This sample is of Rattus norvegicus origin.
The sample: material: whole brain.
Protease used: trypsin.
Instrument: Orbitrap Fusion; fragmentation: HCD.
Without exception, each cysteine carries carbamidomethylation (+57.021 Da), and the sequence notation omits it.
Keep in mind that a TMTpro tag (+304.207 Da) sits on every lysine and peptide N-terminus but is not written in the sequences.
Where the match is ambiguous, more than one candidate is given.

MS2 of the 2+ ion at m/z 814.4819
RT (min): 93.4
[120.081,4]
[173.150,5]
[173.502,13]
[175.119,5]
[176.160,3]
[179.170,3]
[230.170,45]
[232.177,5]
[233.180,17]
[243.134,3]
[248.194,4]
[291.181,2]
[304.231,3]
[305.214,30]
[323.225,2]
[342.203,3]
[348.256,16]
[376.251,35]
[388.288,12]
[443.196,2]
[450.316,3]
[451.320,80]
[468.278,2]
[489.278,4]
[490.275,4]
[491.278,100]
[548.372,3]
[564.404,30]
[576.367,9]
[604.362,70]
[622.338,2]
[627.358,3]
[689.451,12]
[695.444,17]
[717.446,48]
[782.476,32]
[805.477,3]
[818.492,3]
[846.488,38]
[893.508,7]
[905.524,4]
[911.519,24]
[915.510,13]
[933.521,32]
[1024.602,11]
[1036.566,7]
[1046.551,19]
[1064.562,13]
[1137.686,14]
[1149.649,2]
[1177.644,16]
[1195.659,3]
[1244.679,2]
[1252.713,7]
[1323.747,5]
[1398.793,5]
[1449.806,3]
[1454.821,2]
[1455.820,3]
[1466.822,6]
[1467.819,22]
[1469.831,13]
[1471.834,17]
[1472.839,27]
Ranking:
1) ADILEMTVK | 0.98
Elemental formula: C60[13C]14H128N12[15N]4O21S | Precursor mass error: -1.2 ppm | Explained intensity: 59% | Bond coverage: 6 of 8 | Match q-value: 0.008 | From protein: Transcription factor HES-1 (Hes1, Q04666) | Position in protein: 78-86 | Organism: Rattus norvegicus | Observed mass: 1626.949 Da | Residues the ladder does not order: M6-V8
Fragment annotation:
243.134  int(LE)
305.214  cleaved tag
342.203  int(DIL)
348.256  a1+
376.251  b1+
451.320  y1+
491.278  b2+
576.367  a3+
604.362  b3+
689.451  a4+
717.446  b4+
782.476  y4+
805.477  precursor-H2O++
818.492  a5+
846.488  b5+
893.508  y5-H2O+
911.519  y5+
1024.602  y6+
1137.686  y7+
1149.649  a8+
1177.644  b8+
1252.713  y8+